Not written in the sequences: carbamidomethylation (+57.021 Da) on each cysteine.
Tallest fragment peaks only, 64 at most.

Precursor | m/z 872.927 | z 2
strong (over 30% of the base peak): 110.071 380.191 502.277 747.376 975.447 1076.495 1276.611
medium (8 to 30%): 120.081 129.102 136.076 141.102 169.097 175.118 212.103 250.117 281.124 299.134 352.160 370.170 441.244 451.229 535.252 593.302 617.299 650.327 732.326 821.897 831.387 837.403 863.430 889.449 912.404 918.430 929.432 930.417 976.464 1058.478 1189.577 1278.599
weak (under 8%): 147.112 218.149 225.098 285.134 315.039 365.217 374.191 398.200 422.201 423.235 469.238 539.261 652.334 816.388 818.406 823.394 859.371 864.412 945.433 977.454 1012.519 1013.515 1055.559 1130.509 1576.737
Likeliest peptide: APNSVSITGSVDDHFAK 0.99
Modified residues: none
Elemental formula: C75H117N21O27
Share of listed intensity explained: 61%
Backbone bonds with an ion: 15 of 16
Stretches of unproven order: N3-S4
Peaks accounted for: 147.112: y1+ +K | 218.149: y2+ +A | 365.217: y3+ +F | 502.277: y4+ +H | 617.299: y5+ +D | 732.326: y6+ +D | 831.387: y7+ +V | 918.430: y8+ +S | 975.447: y9+ +G | 1076.495: y10+ +T | 1189.577: y11+ +I | 1276.611: y12+ +S | 1576.737: y15+ +NSV | 837.403: y16++ +P | 169.097: b2+ +AP | 370.170: b4+ +NS | 469.238: b5+ +V | 1013.515: b11+ | 129.102: y1-H2O+ | 1058.478: y10-H2O+ | 352.160: b4-H2O+ | 451.229: b5-H2O+ | 652.334: b7-NH3+ | 141.102: a2+ | 441.244: a5+ | 864.412: parent-NH3++ | 212.103: int. PN | 281.124: int. PNS-H2O | 285.134: int. HF | 299.134: int. PNS | 398.200: int. PNSV | 110.071: Imm-H | 120.081: Imm-F

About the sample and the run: Species sampled: Homo sapiens. Fragmentation type: HCD.